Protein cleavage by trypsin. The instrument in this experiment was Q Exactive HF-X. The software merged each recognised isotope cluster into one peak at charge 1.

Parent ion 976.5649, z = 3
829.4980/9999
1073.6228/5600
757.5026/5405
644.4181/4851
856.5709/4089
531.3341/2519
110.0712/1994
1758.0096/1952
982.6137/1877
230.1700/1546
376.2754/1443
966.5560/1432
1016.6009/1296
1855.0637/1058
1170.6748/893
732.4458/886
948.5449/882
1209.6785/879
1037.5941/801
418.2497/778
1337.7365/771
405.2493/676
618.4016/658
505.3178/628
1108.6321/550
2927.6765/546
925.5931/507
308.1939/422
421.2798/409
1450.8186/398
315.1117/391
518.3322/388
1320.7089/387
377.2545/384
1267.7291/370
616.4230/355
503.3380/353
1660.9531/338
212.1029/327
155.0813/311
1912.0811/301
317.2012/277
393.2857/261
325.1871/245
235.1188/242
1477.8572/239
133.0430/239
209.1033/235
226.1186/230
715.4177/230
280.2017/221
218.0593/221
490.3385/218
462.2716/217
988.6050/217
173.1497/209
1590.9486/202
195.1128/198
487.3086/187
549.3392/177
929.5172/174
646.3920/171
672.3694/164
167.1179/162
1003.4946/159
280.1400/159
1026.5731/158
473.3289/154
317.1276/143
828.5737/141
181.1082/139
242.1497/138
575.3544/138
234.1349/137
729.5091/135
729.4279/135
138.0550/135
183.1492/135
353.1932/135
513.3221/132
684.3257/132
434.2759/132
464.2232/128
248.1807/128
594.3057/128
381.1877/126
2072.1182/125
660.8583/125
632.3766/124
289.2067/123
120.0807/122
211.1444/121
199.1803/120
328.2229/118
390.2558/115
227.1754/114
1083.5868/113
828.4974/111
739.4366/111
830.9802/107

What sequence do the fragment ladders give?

The precursor ion at m/z 976.5649 carries charge 3+, so its neutral mass is 2926.673 Da.

y series, C-terminal end first, starting from the mass of water plus a proton (19.018):
y1 376.2754: +357.2576 = K(+229.16)
y2 505.3178: +129.0424 = E
y3 618.4016: +113.0838 = L/I
y4 732.4458: +114.0442 = N
y5 829.4980: +97.0522 = P
y6 966.5560: +137.0580 = H
y7 1037.5941: +71.0381 = A
y8 1108.6321: +71.0380 = A
y9 1209.6785: +101.0464 = T
y10 1337.7365: +128.0580 = Q
y11 1450.8186: +113.0821 = L/I
y13 1660.9531: +210.1345 = a gap that fits L/I + P (order open)
y14 1758.0096: +97.0565 = P
y15 1855.0637: +97.0541 = P
y16 1912.0811: +57.0174 = G
y17 2072.1182: +160.0371 = C(+57.02)
From the last y ion to the whole peptide (MH+): 855.56 = residues left unassigned

b series, reading in from the N-terminus, initial value a proton (1.007):
b1 317.2012: +316.1939 = S with the terminal +229.16
b2 418.2497: +101.0485 = T
b3 531.3341: +113.0844 = L/I
b4 644.4181: +113.0840 = L/I
b5 757.5026: +113.0845 = L/I
b6 856.5709: +99.0683 = V
b7 1016.6009: +160.0300 = C(+57.02)
b8 1073.6228: +57.0219 = G
b9 1170.6748: +97.0520 = P
b10 1267.7291: +97.0543 = P
b12 1477.8572: +210.1281 = a gap that fits L/I + P (order open)
b13 1590.9486: +113.0914 = L/I

Result: (+229.16)-STLLLVC(+57.02)GPP(210.1281 Da)LQTAAHPNLEK(+229.16), incomplete where a mass is shown. Any L could be I.

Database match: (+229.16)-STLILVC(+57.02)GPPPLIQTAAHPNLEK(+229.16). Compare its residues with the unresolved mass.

PL accounts for the 210.1281 gap (calc. 210.137).
Its calculated mass is 2926.672 Da, and the precursor gives 2926.673.

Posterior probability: 99%
Labelled peaks: 376.2754: y1, 505.3178: y2, 618.4016: y3, 732.4458: y4, 829.4980: y5, 966.5560: y6, 1037.5941: y7, 1108.6321: y8, 1209.6785: y9, 1337.7365: y10, 1450.8186: y11, 1660.9531: y13, 830.9802: y13^2, 1758.0096: y14, 1855.0637: y15, 1912.0811: y16, 2072.1182: y17, 317.2012: b1, 418.2497: b2, 531.3341: b3, 644.4181: b4, 757.5026: b5, 856.5709: b6, 1016.6009: b7, 1073.6228: b8, 1170.6748: b9, 1267.7291: b10, 1477.8572: b12, 1590.9486: b13, 487.3086: y2-H2O, 715.4177: y4-NH3, 948.5449: y6-H2O, 1320.7089: y10-NH3, 660.8583: y10-NH3^2, 513.3221: b3-H2O, 289.2067: a1, 390.2558: a2, 503.3380: a3, 616.4230: a4, 729.5091: a5, 828.5737: a6, 988.6050: a7, 2927.6765: parent, 155.0813: int(GP), 167.1179: int(PP-CO), 181.1082: int(AH-CO), 183.1492: int(PL-CO), 195.1128: int(PP), 199.1803: int(LI-CO), 209.1033: int(AH), 211.1444: int(PL), 212.1029: int(PN), 218.0593: int(C(+57.02)G), 227.1754: int(LI), 235.1188: int(HP), 242.1497: int(IQ), 280.1400: int(AAH), 315.1117: int(C(+57.02)GP), 317.1276: int(VC(+57.02)G), 325.1871: int(PNL), 328.2229: int(TLI), 381.1877: int(TAAH), 405.2493: int(PPPL), 421.2798: int(PPLI), 518.3322: int(PPPLI), 549.3392: int(PPLIQ), 646.3920: int(PPPLIQ), 110.0712: Imm-H, 133.0430: Imm-C(cam), 230.1700: intact tag